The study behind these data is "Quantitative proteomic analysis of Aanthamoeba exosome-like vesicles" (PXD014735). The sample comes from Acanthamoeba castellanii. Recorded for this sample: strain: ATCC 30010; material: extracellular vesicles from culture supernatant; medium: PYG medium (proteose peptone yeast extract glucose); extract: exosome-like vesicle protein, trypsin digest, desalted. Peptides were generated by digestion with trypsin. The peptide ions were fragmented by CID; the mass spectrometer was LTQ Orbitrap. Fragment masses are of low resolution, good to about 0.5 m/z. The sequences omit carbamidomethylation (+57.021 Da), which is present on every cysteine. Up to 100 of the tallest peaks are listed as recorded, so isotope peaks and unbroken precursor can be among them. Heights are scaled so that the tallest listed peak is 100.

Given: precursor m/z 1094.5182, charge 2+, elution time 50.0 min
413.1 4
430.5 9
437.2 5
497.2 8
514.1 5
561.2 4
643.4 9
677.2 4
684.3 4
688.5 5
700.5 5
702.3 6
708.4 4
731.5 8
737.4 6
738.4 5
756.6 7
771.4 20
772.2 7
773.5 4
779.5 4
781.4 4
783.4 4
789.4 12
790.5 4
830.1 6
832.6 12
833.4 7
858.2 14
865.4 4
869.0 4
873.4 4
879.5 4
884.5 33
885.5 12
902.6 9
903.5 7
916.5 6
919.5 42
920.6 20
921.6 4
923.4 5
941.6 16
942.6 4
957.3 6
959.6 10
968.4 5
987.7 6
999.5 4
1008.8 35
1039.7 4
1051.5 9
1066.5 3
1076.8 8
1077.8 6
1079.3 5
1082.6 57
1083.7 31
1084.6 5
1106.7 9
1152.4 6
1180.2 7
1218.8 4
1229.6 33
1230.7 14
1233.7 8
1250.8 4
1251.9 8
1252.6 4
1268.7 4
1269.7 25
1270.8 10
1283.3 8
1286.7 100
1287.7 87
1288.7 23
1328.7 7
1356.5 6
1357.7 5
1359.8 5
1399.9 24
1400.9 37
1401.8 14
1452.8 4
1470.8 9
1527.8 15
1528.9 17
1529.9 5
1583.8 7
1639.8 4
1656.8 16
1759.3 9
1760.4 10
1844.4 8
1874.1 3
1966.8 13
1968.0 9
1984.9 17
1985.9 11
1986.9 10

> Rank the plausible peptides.
TAEETEGALGFYSTDGELLGK
Confidence: 0.99
Other candidates: nothing close

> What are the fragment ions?
- y4, 430.5
- b6-H2O, 643.4
- y13 2+, 700.5
- y7, 731.5
- b8-H2O, 771.4
- b8, 789.4
- b8 isotope, 790.5
- y8, 832.6
- y8 isotope, 833.4
- y17 2+, 879.5
- b9-H2O, 884.5
- b9-H2O isotope, 885.5
- y9, 919.5
- y9 isotope, 920.6
- b10-H2O, 941.6
- b10-H2O isotope, 942.6
- b10, 959.6
- y19 2+, 1008.8
- y10, 1082.6
- y10 isotope, 1083.7
- y11, 1229.6
- y11 isotope, 1230.7
- y12-H2O, 1268.7
- b12 or y12-NH3, 1269.7
- y12, 1286.7
- y12 isotope, 1287.7
- a13, 1328.7
- b13, 1356.5
- y13, 1399.9
- y14-H2O, 1452.8
- y14, 1470.8
- y15, 1527.8
- y15 isotope, 1528.9
- y16-NH3, 1639.8
- y16, 1656.8
- b19, 1984.9
- b19 isotope, 1985.9

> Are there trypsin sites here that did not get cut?
Count: 0.

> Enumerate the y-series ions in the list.
y4, y7, y8, y9, y10, y11, y12, y13, y14, y15, y16, y17 and y19.

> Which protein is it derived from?
Leucine-binding protein domain-containing protein (ACA1_279470, L8H749), residues 32 to 52.

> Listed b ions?
b8, b10, b13 and b19.